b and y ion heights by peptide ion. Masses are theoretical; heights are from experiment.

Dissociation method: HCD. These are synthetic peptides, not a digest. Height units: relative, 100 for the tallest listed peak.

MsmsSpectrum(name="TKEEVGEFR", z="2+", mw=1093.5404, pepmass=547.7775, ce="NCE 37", data=[(175.119, 12.0, "y_1"), (230.150, 18.0, "b_2"), (322.187, 30.0, "y_2"), (359.193, 10.0, "b_3"), (433.206, 1.0, "y_7^2"), (451.230, 2.0, "y_3"), (488.235, 2.0, "b_4"), (497.254, 7.0, "y_8^2"), (508.251, 23.0, "y_4"), (607.320, 31.0, "y_5"), (736.362, 40.0, "y_6"), (865.405, 100.0, "y_7"), (993.500, 1.0, "y_8")])

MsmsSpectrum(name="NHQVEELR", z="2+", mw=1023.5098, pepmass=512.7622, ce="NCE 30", data=[(175.119, 13.0, "y_1"), (252.109, 90.2, "b_2"), (288.203, 14.1, "y_2"), (380.168, 20.7, "b_3"), (417.246, 9.8, "y_3"), (455.741, 58.7, "y_7^2"), (479.236, 6.5, "b_4"), (546.288, 27.2, "y_4"), (608.279, 2.2, "b_5"), (645.357, 65.2, "y_5"), (737.321, 5.4, "b_6"), (773.415, 100.0, "y_6"), (850.405, 1.1, "b_7"), (910.474, 1.1, "y_7")])

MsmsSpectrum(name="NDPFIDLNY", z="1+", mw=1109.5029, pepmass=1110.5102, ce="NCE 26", data=[(230.077, 5.0, "b_2"), (296.124, 8.0, "y_2"), (327.130, 16.0, "b_3"), (474.198, 53.0, "b_4"), (524.235, 5.0, "y_4"), (587.282, 75.0, "b_5"), (637.319, 13.0, "y_5"), (702.309, 61.0, "b_6"), (815.393, 100.0, "b_7"), (881.440, 92.0, "y_7"), (929.436, 51.0, "b_8"), (996.467, 7.0, "y_8")])

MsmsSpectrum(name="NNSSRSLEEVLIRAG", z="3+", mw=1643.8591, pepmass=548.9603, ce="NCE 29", data=[(229.093, 17.0, "b_2"), (265.176, 9.0, "y_5^2"), (303.178, 17.0, "y_3"), (314.711, 4.0, "y_6^2"), (416.262, 62.0, "y_4"), (444.712, 8.0, "b_8^2"), (509.233, 13.0, "b_9^2"), (529.346, 100.0, "y_5"), (558.768, 3.0, "b_10^2"), (621.862, 5.0, "y_11^2"), (628.414, 31.0, "y_6"), (665.378, 29.0, "y_12^2"), (708.894, 92.0, "y_13^2"), (749.902, 6.0, "b_13^2"), (757.457, 30.0, "y_7"), (759.374, 5.0, "b_7"), (765.915, 18.0, "y_14^2"), (886.499, 11.0, "y_8"), (888.417, 11.0, "b_8"), (1017.460, 29.0, "b_9"), (1116.528, 10.0, "b_10")])

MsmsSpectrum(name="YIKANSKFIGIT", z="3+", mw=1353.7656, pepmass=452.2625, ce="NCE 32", data=[(120.066, 100.0, "y_1"), (277.155, 12.0, "b_2"), (405.250, 2.0, "b_3"), (476.287, 8.0, "b_4"), (476.766, 4.0, "b_8^2"), (533.308, 3.0, "b_9^2"), (539.816, 3.0, "y_10^2"), (561.819, 4.0, "b_10^2"), (590.330, 6.0, "b_5"), (596.358, 2.0, "y_11^2"), (677.362, 5.0, "b_6"), (805.457, 4.0, "b_7"), (952.525, 2.0, "b_8"), (1122.631, 2.0, "b_10")])

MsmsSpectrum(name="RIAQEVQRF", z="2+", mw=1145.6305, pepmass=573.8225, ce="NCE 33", data=[(166.086, 34.0, "y_1"), (341.230, 15.0, "b_3"), (469.288, 18.0, "b_4"), (491.283, 72.0, "b_8^2"), (549.314, 47.0, "y_4"), (598.331, 100.0, "b_5"), (697.399, 58.0, "b_6"), (825.458, 40.0, "b_7"), (877.453, 46.0, "y_7"), (990.537, 45.0, "y_8")])

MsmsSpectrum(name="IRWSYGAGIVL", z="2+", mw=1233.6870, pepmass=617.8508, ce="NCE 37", data=[(132.102, 9.0, "y_1"), (231.170, 23.0, "y_2"), (270.192, 3.0, "b_2"), (417.716, 2.0, "b_7^2"), (446.227, 1.0, "b_8^2"), (543.304, 3.0, "b_4"), (706.367, 2.0, "b_5"), (763.389, 6.0, "b_6"), (834.426, 7.0, "b_7"), (891.447, 100.0, "b_8"), (1004.531, 38.0, "b_9"), (1103.600, 4.0, "b_10")])

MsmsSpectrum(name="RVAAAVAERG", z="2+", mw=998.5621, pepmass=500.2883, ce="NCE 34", data=[(232.140, 66.7, "y_2"), (462.772, 66.7, "b_9^2"), (469.288, 33.3, "b_5"), (568.357, 100.0, "b_6"), (639.394, 66.7, "b_7"), (744.400, 100.0, "y_8"), (768.436, 66.7, "b_8"), (843.468, 66.7, "y_9")])

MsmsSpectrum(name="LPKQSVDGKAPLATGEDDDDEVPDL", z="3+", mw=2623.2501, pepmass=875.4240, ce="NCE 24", data=[(211.144, 1.0, "b_2"), (247.129, 5.0, "y_2"), (344.182, 100.0, "y_3"), (443.250, 3.0, "y_4"), (653.398, 3.0, "b_6"), (768.425, 4.0, "b_7"), (796.936, 1.0, "b_16^2"), (854.449, 2.0, "b_17^2"), (911.963, 2.0, "b_18^2"), (953.541, 1.0, "b_9"), (969.476, 2.0, "b_19^2"), (986.437, 1.0, "y_19^2"), (1024.579, 2.0, "b_10"), (1026.990, 7.0, "b_20^2"), (1035.971, 3.0, "y_20^2"), (1091.511, 25.0, "b_21^2"), (1141.045, 86.0, "b_22^2"), (1234.715, 1.0, "b_12"), (1305.753, 1.0, "b_13")])

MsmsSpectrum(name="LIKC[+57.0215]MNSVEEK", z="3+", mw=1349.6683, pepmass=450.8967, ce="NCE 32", data=[(147.113, 97.0, "y_1"), (203.103, 3.0, "y_3^2"), (227.175, 24.0, "b_2"), (276.155, 62.0, "y_2"), (353.174, 3.0, "y_6^2"), (405.198, 41.0, "y_3"), (424.212, 3.0, "b_7^2"), (504.266, 30.0, "y_4"), (515.301, 21.0, "b_4"), (562.757, 100.0, "y_9^2"), (591.298, 51.0, "y_5"), (619.299, 26.0, "y_10^2"), (646.341, 8.0, "b_5"), (705.341, 27.0, "y_6"), (760.384, 5.0, "b_6"), (836.382, 25.0, "y_7"), (996.412, 64.0, "y_8")])

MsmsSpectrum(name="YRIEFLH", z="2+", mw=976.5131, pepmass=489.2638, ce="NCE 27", data=[(156.077, 99.0, "y_1"), (269.161, 7.0, "y_2"), (320.172, 2.0, "b_2"), (416.229, 4.0, "y_3"), (545.272, 2.0, "y_4"), (562.298, 12.0, "b_4"), (658.356, 3.0, "y_5"), (709.367, 26.0, "b_5"), (822.451, 100.0, "b_6")])

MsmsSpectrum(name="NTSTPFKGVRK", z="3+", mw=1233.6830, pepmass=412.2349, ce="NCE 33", data=[(147.113, 14.0, "y_1"), (216.098, 6.0, "b_2"), (230.156, 5.0, "y_4^2"), (294.203, 5.0, "y_5^2"), (303.214, 5.0, "y_2"), (367.737, 8.0, "y_6^2"), (402.282, 4.0, "y_3"), (416.264, 100.0, "y_7^2"), (459.304, 74.0, "y_4"), (466.787, 26.0, "y_8^2"), (510.303, 11.0, "y_9^2"), (560.827, 8.0, "y_10^2"), (587.399, 47.0, "y_5"), (734.467, 24.0, "y_6"), (831.520, 36.0, "y_7")])

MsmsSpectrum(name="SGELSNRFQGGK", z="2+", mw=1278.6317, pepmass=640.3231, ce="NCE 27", data=[(145.061, 22.0, "b_2"), (147.113, 26.0, "y_1"), (204.134, 28.0, "y_2"), (261.156, 91.0, "y_3"), (274.103, 100.0, "b_3"), (387.187, 21.0, "b_4"), (389.214, 19.0, "y_4"), (447.233, 18.0, "y_8^2"), (474.219, 8.0, "b_5"), (503.775, 99.0, "y_9^2"), (510.249, 4.0, "b_9^2"), (536.283, 19.0, "y_5"), (567.270, 4.0, "b_11^2"), (568.296, 43.0, "y_10^2"), (596.807, 35.0, "y_11^2"), (692.384, 11.0, "y_6"), (744.363, 22.0, "b_7"), (806.427, 33.0, "y_7"), (891.432, 22.0, "b_8"), (893.459, 97.0, "y_8"), (1006.543, 29.0, "y_9"), (1019.490, 79.0, "b_9"), (1076.512, 25.0, "b_10"), (1133.533, 39.0, "b_11"), (1135.585, 4.0, "y_10")])

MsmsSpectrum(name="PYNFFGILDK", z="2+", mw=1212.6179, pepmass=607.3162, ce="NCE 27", data=[(147.113, 15.6, "y_1"), (261.123, 66.7, "b_2"), (262.140, 24.4, "y_2"), (375.166, 44.4, "b_3"), (375.224, 26.7, "y_3"), (488.308, 4.4, "y_4"), (522.235, 15.6, "b_4"), (545.329, 31.1, "y_5"), (669.303, 4.4, "b_5"), (692.398, 37.8, "y_6"), (726.325, 4.4, "b_6"), (839.466, 33.3, "y_7"), (952.493, 2.2, "b_8"), (953.509, 100.0, "y_8"), (1067.520, 2.2, "b_9"), (1116.572, 42.2, "y_9")])